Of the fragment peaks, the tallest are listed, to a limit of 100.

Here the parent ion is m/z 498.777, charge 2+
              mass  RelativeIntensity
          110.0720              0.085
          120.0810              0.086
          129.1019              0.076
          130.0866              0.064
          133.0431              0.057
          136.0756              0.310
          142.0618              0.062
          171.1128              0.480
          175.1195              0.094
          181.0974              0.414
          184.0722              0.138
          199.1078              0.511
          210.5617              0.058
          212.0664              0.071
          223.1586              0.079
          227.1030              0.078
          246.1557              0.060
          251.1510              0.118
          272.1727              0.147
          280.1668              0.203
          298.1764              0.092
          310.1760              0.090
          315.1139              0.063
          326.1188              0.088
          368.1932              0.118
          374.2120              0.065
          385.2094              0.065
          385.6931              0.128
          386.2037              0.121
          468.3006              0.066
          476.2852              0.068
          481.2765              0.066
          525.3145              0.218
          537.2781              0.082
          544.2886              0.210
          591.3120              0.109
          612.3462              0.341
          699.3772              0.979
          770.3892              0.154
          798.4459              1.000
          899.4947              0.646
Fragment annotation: 175.1195: y1 +R | 272.1727: y2 +P | 525.3145: y5 +GPV | 612.3462: y6 +S | 699.3772: y7 +S | 798.4459: y8 +V | 899.4947: y9 +T | 199.1078: b2 +PT | 298.1764: b3 +V | 385.2094: b4 +S | 181.0974: b2-H2O | 280.1668: b3-H2O | 171.1128: a2
Shortlist:
1. PTVSSGPVPR 90%
Modified residues: none
Chemical formula: C43H73N13O14
Calculated monoisotopic mass: 995.5400 Da
Explained intensity: 65%
Backbone bonds with an ion: 7 of 9
Observed mass: 995.539 Da
Order taken from the database: G6-V8

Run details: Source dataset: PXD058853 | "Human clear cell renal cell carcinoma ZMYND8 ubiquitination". The sample originates from Homo sapiens. Experimental condition: strain: HEK293T; material: cell lysate immunoprecipitate; genotype: overexpression of tagged ZMYND8, ubiquitin and SPOP. The peptides come from proteins digested with trypsin. The data come from LTQ Orbitrap Elite. Peaks come from MaxQuant's processed lists, in which most multiply charged fragments are given as 1+.